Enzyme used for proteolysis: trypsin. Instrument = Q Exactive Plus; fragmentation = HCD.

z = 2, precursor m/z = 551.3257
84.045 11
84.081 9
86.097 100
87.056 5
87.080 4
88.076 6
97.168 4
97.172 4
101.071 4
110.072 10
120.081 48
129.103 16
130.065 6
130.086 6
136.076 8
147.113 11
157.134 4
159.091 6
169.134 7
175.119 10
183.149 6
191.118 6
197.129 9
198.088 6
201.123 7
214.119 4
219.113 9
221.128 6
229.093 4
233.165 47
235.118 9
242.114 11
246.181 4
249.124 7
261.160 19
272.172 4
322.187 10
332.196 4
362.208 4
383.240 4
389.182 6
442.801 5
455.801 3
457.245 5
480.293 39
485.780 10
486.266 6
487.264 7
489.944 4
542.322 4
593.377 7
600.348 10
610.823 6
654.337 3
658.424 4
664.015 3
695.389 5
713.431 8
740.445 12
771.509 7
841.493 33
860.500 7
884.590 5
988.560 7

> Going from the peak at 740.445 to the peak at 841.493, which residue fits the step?
The gap is 101.048, which matches threonine (T), residue mass 101.048.

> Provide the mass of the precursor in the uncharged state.
A neutral mass of 1100.637 Da follows from (m/z − 1.00728) × 2.

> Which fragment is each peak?
147.113 [y1], 246.181 [y2], 383.240 [y3], 480.293 [y4], 593.377 [y5], 740.445 [y6], 841.493 [y7], 988.560 [y8], 261.160 [b2], 362.208 [b3], 129.103 [y1-H2O], 130.086 [y1-NH3], 485.780 [y8-H2O++], 486.266 [y8-NH3++], 233.165 [a2], 542.322 [precursor-H2O++], 221.128 [internal-FT-CO], 235.118 [internal-PH], 249.124 [internal-FT], 84.081 [imm K-NH3], 86.097 [imm L/I], 110.072 [imm H], 120.081 [imm F]

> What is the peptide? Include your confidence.
IFTFIPHVK (prob. 99%)
Probable second peptide in the scan: FALLVNLGKK/2 at m/z 551.85, with 219.113 [b2], 332.196 [b3], 658.424 [y6], 771.509 [y7], 884.590 [y8]